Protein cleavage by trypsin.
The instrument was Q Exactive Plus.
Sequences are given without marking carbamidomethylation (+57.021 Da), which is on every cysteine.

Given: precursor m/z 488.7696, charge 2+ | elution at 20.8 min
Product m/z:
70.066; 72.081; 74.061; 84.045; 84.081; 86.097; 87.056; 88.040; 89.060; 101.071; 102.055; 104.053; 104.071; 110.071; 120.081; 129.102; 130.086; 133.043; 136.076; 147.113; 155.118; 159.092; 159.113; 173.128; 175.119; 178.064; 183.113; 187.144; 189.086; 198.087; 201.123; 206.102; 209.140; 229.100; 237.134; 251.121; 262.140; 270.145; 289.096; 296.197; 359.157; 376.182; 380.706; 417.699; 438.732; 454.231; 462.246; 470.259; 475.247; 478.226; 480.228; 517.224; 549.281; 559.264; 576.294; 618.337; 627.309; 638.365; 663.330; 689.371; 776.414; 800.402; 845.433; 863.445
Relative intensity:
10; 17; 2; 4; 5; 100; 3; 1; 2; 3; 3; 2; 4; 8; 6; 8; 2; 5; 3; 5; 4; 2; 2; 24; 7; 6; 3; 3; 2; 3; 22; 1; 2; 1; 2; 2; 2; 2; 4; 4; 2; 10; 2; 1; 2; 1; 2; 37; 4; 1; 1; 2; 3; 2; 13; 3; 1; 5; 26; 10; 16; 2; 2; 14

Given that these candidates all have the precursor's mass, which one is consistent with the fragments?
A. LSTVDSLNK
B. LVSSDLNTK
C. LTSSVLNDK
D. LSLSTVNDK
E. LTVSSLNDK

D; LSLSTVNDK.

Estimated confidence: confident
Explained peaks: L/I immonium = 86.097 | y6 = 663.330 | a2 = 173.128 | b2 = 201.123 | V immonium = 72.081 | y7 = 776.414 | y8 = 863.445 | y5 = 576.294 | y3 = 376.182 | y1-H2O = 129.102 | K-NH3 immonium = 84.081 | y1 = 147.113 | y4 = 475.247 | b3-H2O = 296.197 | b2-H2O = 183.113 | N immonium = 87.056 | y1-NH3 = 130.086 | T immonium = 74.061 | y3-NH3 = 359.157 | y2 = 262.140 | y8-H2O = 845.433 | int. ST = 189.086 | D immonium = 88.040